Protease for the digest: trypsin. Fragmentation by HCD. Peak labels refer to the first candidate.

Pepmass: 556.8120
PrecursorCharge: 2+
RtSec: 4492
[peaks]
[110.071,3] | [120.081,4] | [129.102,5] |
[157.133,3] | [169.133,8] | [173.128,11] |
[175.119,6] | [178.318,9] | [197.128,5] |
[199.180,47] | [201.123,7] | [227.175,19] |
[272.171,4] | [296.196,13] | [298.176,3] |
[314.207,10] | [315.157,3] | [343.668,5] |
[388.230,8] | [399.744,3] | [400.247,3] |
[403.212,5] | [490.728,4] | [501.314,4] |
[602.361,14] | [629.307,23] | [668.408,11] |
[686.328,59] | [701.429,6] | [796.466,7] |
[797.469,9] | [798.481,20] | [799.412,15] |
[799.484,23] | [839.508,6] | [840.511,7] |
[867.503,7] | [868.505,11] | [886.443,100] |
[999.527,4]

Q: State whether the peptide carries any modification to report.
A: Nope.

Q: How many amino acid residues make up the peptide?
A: Residue count: 10.

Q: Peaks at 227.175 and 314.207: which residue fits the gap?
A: The match is serine (S): gap 87.032, residue mass 87.032.

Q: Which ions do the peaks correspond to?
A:
- y1 +R, 175.119
- y2 +P, 272.171
- y3 +M, 403.212
- y5 +PE, 629.307
- y5(2+), 315.157
- y6 +G, 686.328
- y6(2+), 343.668
- y7 +I, 799.412
- y8 +S, 886.443
- y9 +I, 999.527
- b2 +LI, 227.175
- b3 +S, 314.207
- b3-H2O, 296.196
- a2, 199.180
- int IS-CO, 173.128
- int IS, 201.123

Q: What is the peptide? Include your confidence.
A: LISIGPEMPR (0.99)

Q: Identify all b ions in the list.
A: b2 and b3.

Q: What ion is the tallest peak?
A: m/z 886.443 is labelled y8, which refers to the last 8 residues (SIGPEMPR), charge 1+.

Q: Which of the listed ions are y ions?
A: y1, y2, y3, y5, y6, y7, y8 and y9.

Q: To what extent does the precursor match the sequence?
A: +3.1 ppm, based on a calculated m/z of 556.8103.